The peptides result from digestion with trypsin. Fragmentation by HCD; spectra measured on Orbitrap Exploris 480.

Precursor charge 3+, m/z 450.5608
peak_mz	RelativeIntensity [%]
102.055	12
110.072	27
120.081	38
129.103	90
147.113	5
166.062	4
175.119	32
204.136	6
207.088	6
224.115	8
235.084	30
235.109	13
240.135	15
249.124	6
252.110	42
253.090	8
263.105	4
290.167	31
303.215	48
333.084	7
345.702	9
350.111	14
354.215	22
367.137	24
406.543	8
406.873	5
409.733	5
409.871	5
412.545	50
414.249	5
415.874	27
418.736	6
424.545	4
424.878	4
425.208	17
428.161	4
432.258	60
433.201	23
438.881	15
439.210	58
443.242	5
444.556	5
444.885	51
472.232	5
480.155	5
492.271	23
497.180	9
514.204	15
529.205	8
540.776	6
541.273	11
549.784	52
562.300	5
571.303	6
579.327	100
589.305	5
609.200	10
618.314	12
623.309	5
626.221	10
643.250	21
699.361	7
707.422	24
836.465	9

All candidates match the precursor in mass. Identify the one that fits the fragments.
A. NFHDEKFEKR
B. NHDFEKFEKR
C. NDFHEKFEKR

B
In terms of matched b and y ions, the counts are 12 for A, 16 for B and 12 for C.

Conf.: 99%
Peak identities:
- y1, 175.119
- y2, 303.215
- y3, 432.258
- y4, 579.327
- y4^2, 290.167
- y5, 707.422
- y5^2, 354.215
- y6, 836.465
- y6^2, 418.736
- y7^2, 492.271
- y8^2, 549.784
- y9^2, 618.314
- y9^3, 412.545
- b2, 252.110
- b3, 367.137
- b4, 514.204
- b5, 643.250
- y3-H2O, 414.249
- y4-NH3, 562.300
- y5-NH3^2, 345.702
- y6-H2O^2, 409.733
- y8-H2O^2, 540.776
- y8-NH3^2, 541.273
- b2-NH3, 235.084
- b3-NH3, 350.111
- b4-NH3, 497.180
- b5-NH3, 626.221
- a2, 224.115
- precursor-H2O^3, 444.556
- precursor-NH3^3, 444.885
- internal DF-CO, 235.109
- internal DF, 263.105
- internal HDFE, 529.205
- immonium E, 102.055
- immonium H, 110.072
- immonium F, 120.081